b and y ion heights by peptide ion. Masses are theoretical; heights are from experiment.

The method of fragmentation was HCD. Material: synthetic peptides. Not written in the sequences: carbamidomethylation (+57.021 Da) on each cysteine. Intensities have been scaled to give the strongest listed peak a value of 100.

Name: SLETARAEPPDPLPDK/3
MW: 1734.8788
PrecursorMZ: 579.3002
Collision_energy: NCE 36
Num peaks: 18
147.113 14 y1
201.123 22 b2
262.140 13 y2
285.168 1 y5 2+
330.166 1 b3
359.193 100 y3
391.208 2 y7 2+
439.735 8 y8 2+
472.277 5 y4
569.329 39 y5
684.356 2 y6
703.867 4 y13 2+
729.389 2 b7
768.389 8 y14 2+
781.409 8 y7
858.432 18 b8
878.462 10 y8
1167.564 1 b11

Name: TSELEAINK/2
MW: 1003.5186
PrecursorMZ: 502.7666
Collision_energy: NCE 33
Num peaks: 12
147.113 100 y1
189.087 66 b2
261.156 89 y2
318.130 18 b3
374.240 63 y3
445.277 64 y4
560.256 20 b5
574.320 69 y5
631.293 16 b6
687.404 90 y6
816.446 65 y7
903.478 29 y8

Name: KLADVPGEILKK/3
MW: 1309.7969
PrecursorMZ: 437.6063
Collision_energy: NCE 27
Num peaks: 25
147.113 8 y1
242.186 7 b2
251.192 6 y4 2+
275.208 8 y2
312.689 2 b6 2+
313.223 2 b3
315.713 2 y5 2+
388.292 16 y3
392.750 100 y7 2+
428.250 34 b4
442.284 8 y8 2+
499.798 1 y9 2+
501.376 16 y4
527.319 57 b5
535.316 11 y10 2+
591.858 13 y11 2+
630.419 9 y5
681.393 8 b7
687.440 45 y6
784.493 48 y7
810.436 11 b8
883.561 2 y8
923.520 2 b9
998.588 3 y9
1036.604 2 b10

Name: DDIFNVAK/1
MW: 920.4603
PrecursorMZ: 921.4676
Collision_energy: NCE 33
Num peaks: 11
147.113 10 y1
218.150 26 y2
231.061 19 b2
317.218 26 y3
344.145 100 b3
431.261 25 y4
491.214 28 b4
578.330 16 y5
605.257 26 b5
691.414 10 y6
704.325 26 b6

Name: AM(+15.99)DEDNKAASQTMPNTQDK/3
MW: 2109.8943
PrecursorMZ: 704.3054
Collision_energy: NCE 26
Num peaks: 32
147.113 2 y1
219.080 12 b2
262.140 3 y2
334.107 5 b3
351.674 11 y6 2+
417.195 4 y7 2+
446.179 3 b8 2+
463.149 3 b4
491.246 4 y4
525.214 7 b10 2+
578.176 3 b5
589.243 6 b11 2+
605.289 3 y5
639.767 13 b12 2+
692.219 3 b6
702.342 100 y6
705.287 9 b13 2+
710.348 2 y13 2+
767.370 4 y14 2+
824.883 6 y15 2+
833.382 21 y7
889.405 6 y16 2+
891.351 5 b8
934.430 30 y8
946.918 40 y17 2+
962.388 12 b9
1049.420 5 b10
1062.488 3 y9
1149.521 9 y10
1177.479 4 b11
1220.558 4 y11
1291.595 4 y12

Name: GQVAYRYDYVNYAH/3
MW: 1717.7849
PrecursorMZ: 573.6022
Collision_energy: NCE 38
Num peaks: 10
156.077 100 y1
186.087 54 b2
227.114 23 y2
285.156 5 b3
390.177 4 y3
504.220 4 y4
603.289 1 y5
717.826 2 y11 2+
767.360 1 y12 2+
953.448 1 b8

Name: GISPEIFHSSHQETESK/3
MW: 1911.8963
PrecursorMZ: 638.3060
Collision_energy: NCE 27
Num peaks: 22
147.113 2 y1
171.113 35 b2
234.145 14 y2
258.145 17 b3
429.701 2 y7 2+
464.235 3 y4
516.733 4 y9 2+
585.263 8 y10 2+
593.278 3 y5
596.791 1 b11 2+
658.797 17 y11 2+
715.339 17 y12 2+
721.336 3 y6
779.860 18 y13 2+
828.387 95 y14 2+
840.387 3 b15 2+
858.395 2 y7
871.903 100 y15 2+
945.427 2 y8
1032.459 6 y9
1169.518 4 y10
1316.587 2 y11

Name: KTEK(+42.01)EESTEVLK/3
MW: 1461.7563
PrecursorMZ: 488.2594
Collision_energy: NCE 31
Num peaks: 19
147.113 46 y1
230.150 13 b2
260.197 53 y2
265.153 8 b4 2+
295.181 5 y5 2+
329.674 8 b5 2+
338.697 2 y6 2+
359.193 18 b3
359.265 26 y3
394.195 2 b6 2+
529.298 66 b4
552.793 4 y9 2+
589.356 56 y5
658.341 55 b5
676.388 100 y6
805.430 36 y7
874.415 2 b7
934.473 7 y8
1104.505 4 b9

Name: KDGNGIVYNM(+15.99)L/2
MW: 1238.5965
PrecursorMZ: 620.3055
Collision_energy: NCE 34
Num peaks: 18
132.102 17 y1
244.129 22 b2
279.137 74 y2
301.151 9 b3
342.687 4 b7 2+
393.180 35 y3
415.194 10 b4
424.219 8 b8 2+
472.215 13 b5
481.241 4 b9 2+
554.758 22 b10 2+
556.244 13 y4
585.299 66 b6
655.312 4 y5
684.367 100 b7
847.431 38 b8
961.474 42 b9
1108.509 4 b10

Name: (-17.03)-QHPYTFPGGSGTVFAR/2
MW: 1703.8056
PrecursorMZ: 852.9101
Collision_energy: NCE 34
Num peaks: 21
175.119 6 y1
246.156 1 y2
249.098 35 b2
346.151 10 b3
393.224 2 y3
474.749 5 y10 2+
492.293 1 y4
509.214 12 b4
548.283 2 y11 2+
610.262 7 b5
650.362 2 y6
728.865 2 y14 2+
737.394 2 y7
757.330 2 b6
794.416 3 y8
851.437 9 y9
948.490 100 y10
1095.558 23 y11
1196.606 21 y12
1359.669 6 y13
1456.722 8 y14